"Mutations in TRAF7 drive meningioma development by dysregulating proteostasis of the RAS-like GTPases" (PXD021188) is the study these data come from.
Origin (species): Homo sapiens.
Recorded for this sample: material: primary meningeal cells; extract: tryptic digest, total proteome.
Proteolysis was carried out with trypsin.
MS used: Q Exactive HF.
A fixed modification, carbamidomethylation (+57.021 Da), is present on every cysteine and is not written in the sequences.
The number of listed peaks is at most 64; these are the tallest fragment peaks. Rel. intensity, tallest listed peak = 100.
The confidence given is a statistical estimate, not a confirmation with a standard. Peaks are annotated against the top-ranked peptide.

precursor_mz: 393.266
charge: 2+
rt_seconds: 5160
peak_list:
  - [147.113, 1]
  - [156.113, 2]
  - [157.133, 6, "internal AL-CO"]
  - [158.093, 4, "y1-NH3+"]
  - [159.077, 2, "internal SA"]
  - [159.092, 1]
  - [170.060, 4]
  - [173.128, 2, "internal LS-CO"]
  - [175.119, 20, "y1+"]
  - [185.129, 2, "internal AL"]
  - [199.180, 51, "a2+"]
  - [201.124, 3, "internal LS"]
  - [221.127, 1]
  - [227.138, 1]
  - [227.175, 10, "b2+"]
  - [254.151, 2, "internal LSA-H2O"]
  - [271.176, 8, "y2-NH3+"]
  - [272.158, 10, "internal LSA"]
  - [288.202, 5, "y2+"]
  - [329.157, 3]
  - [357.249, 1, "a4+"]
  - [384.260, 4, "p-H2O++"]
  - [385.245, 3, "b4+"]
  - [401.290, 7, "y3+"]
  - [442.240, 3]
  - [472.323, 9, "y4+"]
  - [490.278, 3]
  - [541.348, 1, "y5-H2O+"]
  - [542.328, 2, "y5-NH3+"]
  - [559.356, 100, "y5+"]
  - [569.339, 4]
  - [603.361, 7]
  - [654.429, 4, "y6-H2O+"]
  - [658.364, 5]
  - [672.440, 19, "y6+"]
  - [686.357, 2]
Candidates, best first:
  LLSALIR, probability 70%
  LLSAILR, probability 25%
Measured neutral mass: 784.517 Da